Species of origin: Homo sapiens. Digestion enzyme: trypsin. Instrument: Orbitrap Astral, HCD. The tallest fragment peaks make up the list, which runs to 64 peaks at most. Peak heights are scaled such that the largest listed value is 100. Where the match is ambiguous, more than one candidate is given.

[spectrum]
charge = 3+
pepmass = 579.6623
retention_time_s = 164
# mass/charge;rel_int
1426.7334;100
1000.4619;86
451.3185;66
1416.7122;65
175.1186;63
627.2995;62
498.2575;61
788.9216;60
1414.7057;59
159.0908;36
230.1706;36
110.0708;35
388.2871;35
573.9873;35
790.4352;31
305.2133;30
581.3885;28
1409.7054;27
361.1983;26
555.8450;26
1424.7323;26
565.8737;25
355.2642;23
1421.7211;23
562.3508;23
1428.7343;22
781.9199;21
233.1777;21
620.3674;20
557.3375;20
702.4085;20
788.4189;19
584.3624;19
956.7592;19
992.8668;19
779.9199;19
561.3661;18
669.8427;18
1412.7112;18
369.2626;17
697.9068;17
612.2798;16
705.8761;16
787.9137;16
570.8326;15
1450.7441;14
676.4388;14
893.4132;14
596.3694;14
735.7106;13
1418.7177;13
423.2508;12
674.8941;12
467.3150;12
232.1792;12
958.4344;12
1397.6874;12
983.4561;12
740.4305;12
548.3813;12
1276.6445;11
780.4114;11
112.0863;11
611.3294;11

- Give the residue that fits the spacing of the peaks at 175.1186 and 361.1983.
  A difference of 186.0797 is observed; it matches tryptophan (W), residue mass 186.0793.

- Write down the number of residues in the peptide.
  It has 8 residues.

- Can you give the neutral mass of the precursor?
  Result 1735.965 Da; calc: (m/z − 1.00728) × 3.

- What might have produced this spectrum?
  [+304.2071]-K[+304.2071]PFEEHWR
Match probability: 98%

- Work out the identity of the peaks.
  {"y(1)": 175.1186, "y(2)": 361.1983, "y(3)": 498.2575, "y(4)": 627.2995, "y(7)": 1000.4619, "b(1)^2": 369.2626, "b(4)^2": 555.8450, "b(5)^2": 620.3674, "precursor-NH3^3": 573.9873, "Imm-H": 110.0708, "Imm-R-NH3": 112.0863, "Imm-W": 159.0908, "intact tag": 305.2133}

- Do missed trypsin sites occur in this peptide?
  None.

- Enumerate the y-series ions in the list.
  y1, y2, y3, y4 and y7.

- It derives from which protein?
  Succinate dehydrogenase [ubiquinone] flavoprotein subunit, mitochondrial (SDHA, P31040), residues 616 to 623.

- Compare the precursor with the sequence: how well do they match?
  The calculated value is m/z 579.6624, and the resulting error is -0.3 ppm.